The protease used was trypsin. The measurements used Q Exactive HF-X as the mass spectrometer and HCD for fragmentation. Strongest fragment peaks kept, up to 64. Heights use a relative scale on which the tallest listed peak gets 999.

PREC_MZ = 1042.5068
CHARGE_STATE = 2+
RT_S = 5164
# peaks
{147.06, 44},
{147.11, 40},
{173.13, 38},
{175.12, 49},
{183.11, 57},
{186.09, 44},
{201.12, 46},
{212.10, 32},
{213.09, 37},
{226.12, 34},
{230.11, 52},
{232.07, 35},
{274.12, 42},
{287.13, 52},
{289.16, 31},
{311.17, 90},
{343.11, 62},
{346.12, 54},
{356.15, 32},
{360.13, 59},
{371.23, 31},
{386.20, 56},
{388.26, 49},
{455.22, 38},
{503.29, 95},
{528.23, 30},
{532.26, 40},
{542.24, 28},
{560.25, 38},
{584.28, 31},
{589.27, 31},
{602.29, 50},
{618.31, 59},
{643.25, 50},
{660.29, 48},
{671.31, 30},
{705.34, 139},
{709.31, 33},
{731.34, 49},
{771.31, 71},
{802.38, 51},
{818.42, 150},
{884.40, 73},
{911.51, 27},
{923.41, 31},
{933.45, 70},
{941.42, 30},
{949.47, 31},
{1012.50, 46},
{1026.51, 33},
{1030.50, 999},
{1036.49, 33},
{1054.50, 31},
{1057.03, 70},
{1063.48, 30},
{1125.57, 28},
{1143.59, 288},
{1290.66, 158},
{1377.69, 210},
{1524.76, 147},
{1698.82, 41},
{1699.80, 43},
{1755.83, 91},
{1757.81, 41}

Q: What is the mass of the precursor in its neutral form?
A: Multiplying (m/z − 1.00728) by 2 gives a neutral mass of 2082.999 Da.

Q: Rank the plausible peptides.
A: VTQGC(+71.04)FSFLPDLSDDQIK
Probability correct: 0.90

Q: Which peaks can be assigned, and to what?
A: 147.11 (y1); 173.13 (a2); 183.11 (b2-H2O); 186.09 (internal QG); 201.12 (b2); 212.10 (internal TQ-H2O); 213.09 (internal PD); 230.11 (internal TQ); 232.07 (internal GC(+71.04)); 287.13 (internal TQG); 311.17 (b3-H2O); 360.13 (internal QGC(+71.04)); 371.23 (y3-NH3); 386.20 (b4); 388.26 (y3); 503.29 (y4); 532.26 (a5); 542.24 (b5-H2O); 560.25 (b5); 618.31 (y5); 705.34 (y6); 818.42 (y7); 923.41 (b8-H2O); 933.45 (y8); 941.42 (b8); 1012.50 (y9-H2O); 1026.51 (a9); 1030.50 (y9); 1036.49 (b9-H2O); 1054.50 (b9); 1125.57 (y10-H2O); 1143.59 (y10); 1290.66 (y11); 1377.69 (y12); 1524.76 (y13); 1698.82 (y14); 1755.83 (y15)

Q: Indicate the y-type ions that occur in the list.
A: y1, y3, y4, y5, y6, y7, y8, y9, y10, y11, y12, y13, y14 and y15.